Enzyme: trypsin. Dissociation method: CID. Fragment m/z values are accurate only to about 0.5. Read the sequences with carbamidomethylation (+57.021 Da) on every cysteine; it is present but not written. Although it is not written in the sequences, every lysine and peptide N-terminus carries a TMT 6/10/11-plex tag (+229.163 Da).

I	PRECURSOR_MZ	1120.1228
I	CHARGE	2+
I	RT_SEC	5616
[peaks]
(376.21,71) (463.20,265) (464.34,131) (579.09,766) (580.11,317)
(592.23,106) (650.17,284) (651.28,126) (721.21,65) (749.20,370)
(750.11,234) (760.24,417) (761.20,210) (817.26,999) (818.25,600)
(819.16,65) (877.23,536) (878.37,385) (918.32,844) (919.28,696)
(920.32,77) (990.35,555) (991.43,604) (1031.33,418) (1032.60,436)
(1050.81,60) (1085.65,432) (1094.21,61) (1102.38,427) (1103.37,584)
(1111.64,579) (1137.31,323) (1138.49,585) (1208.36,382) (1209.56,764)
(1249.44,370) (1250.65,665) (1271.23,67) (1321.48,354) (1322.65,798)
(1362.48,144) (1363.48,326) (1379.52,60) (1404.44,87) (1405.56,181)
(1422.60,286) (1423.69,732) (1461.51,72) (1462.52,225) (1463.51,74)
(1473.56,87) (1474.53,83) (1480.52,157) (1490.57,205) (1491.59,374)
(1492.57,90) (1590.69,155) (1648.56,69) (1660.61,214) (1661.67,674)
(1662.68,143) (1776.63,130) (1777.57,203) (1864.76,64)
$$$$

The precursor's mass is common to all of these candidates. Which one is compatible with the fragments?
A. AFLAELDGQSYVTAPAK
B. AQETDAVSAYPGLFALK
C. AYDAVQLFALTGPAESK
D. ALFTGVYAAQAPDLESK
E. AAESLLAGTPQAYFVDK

The peptide is AYDAVQLFALTGPAESK (C).

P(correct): 99%
Fragment matches:
| m/z | ion |
|---|---|
| 376.21 | y1 +K |
| 463.20 | y2 +S |
| 592.23 | y3 +E |
| 760.24 | y5 +PA |
| 817.26 | y6 +G |
| 918.32 | y7 +T |
| 1031.33 | y8 +L |
| 1102.38 | y9 +A |
| 1249.44 | y10 +F |
| 1362.48 | y11 +L |
| 1490.57 | y12 +Q |
| 1660.61 | y14 +AV |
| 579.09 | b3 +AYD |
| 650.17 | b4 +A |
| 749.20 | b5 +V |
| 877.23 | b6 +Q |
| 990.35 | b7 +L |
| 1137.31 | b8 +F |
| 1208.36 | b9 +A |
| 1321.48 | b10 +L |
| 1422.60 | b11 +T |
| 1776.63 | b15 |
| 1473.56 | y12-17 |
| 1404.44 | b11-18 |
| 1405.56 | b11-17 |
| 1461.51 | b12-18 |
| 1462.52 | b12-17 |
| 721.21 | a5 |
| 580.11 | b3 iso1 |
| 651.28 | b4 iso1 |
| 750.11 | b5 iso1 |
| 761.20 | y5 iso1 |
| 818.25 | y6 iso1 |
| 878.37 | b6 iso1 |
| 1463.51 | b12-17 iso1 |
| 1474.53 | y12-17 iso1 |